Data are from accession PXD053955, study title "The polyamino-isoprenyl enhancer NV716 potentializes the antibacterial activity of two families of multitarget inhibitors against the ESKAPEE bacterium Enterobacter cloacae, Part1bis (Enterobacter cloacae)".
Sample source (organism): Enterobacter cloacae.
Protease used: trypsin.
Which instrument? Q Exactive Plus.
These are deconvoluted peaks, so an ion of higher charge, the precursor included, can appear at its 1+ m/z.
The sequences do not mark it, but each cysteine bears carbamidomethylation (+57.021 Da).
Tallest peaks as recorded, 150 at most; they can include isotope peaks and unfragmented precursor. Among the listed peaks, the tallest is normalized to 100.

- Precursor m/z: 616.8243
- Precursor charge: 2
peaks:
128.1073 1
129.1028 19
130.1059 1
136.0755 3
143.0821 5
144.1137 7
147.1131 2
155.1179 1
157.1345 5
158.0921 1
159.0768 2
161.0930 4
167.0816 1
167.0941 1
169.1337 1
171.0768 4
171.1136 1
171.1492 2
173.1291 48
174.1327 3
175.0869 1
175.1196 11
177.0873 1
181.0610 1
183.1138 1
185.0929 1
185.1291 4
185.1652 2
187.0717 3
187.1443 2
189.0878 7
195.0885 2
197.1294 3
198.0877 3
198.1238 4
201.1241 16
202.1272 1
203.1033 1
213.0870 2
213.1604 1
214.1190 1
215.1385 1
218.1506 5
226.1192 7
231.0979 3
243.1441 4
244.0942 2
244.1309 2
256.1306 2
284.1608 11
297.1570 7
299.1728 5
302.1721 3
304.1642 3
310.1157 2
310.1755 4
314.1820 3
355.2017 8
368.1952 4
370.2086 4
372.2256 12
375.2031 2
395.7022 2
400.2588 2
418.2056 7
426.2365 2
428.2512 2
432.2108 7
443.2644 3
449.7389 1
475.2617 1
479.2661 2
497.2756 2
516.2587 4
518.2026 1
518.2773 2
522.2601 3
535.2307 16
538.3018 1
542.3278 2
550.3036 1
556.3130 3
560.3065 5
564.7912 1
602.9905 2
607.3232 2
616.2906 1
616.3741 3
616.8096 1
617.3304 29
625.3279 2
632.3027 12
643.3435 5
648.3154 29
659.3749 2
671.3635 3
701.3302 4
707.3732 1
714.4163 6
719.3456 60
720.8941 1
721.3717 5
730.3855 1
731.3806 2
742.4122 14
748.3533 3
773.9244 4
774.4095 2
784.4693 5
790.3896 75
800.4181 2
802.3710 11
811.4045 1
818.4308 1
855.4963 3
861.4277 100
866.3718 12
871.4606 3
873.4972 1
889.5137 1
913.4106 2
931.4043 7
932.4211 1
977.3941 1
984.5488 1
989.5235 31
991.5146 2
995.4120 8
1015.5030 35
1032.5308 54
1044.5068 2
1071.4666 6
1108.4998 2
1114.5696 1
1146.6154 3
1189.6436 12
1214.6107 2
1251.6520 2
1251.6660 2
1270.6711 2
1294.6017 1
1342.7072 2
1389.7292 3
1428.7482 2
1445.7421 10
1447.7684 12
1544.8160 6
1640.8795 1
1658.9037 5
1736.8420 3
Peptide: TVK[Carbamyl]AAAICAER
Match confidence: 0.90
Could also be: none close
Precursor mass error: -0.2 ppm
Intensity explained: 46%
Bond coverage: 8 of 10
Fragment matches: 175.1196 (y1) | 304.1642 (y2) | 375.2031 (y3) | 535.2307 (y4) | 648.3154 (y5) | 790.3896 (y7) | 395.7022 (y7(2+)) | 861.4277 (y8) | 1032.5308 (y9) | 201.1241 (b2) | 372.2256 (b3) | 443.2644 (b4) | 158.0921 (y1-NH3) | 518.2026 (y4-NH3) | 1015.5030 (y9-NH3) | 1114.5696 (y10-NH3) | 183.1138 (b2-H2O) | 355.2017 (b3-NH3) | 426.2365 (b4-NH3) | 497.2756 (b5-NH3) | 173.1291 (a2) | 143.0821 (internal-AA) | 157.1345 (internal-AI-CO) | 185.1291 (internal-AI) | 214.1190 (internal-AAA) | 243.1441 (internal-K[Carbamyl]A) | 314.1820 (internal-K[Carbamyl]AA) | 174.1327 (a2 iso1) | 202.1272 (b2 iso1)